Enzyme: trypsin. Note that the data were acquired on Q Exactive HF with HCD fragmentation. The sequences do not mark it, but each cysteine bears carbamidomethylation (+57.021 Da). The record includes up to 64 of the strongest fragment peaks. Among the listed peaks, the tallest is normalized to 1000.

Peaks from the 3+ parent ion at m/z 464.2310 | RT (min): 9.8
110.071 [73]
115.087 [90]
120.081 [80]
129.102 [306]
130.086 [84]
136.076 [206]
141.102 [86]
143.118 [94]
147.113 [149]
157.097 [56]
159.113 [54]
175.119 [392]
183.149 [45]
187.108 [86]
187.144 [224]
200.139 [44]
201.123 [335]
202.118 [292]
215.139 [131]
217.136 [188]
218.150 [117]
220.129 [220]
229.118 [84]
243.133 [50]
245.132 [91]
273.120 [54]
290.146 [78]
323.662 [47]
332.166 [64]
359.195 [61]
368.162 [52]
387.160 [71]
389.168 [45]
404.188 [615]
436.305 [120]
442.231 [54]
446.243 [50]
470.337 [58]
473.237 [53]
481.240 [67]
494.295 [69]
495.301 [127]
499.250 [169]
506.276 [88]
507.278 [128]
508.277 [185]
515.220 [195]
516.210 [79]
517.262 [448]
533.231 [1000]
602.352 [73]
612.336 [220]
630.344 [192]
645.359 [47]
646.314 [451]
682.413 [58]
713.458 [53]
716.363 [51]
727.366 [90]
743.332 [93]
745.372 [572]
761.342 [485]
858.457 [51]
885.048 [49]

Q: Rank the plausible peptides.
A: KTETGIDLENDR [almost certain, 99%]

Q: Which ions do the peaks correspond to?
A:
ion	m/z
y4	533.231
y3	404.188
b7	745.372
y6	761.342
y5	646.314
b5	517.262
y1	175.119
internal ID-CO	201.123
b6-H2O	612.336
y4-H2O	515.220
b6	630.344
b5-H2O	499.250
internal LE-CO	215.139
y6-H2O	743.332
b7-H2O	727.366
internal ID	229.118
y2	290.146
a6	602.352
y3-NH3	387.160
b3	359.195
y2-NH3	273.120
b4-H2O	442.231
b8	858.457
internal LE	243.133
y5^2+	323.662
internal TETG	389.168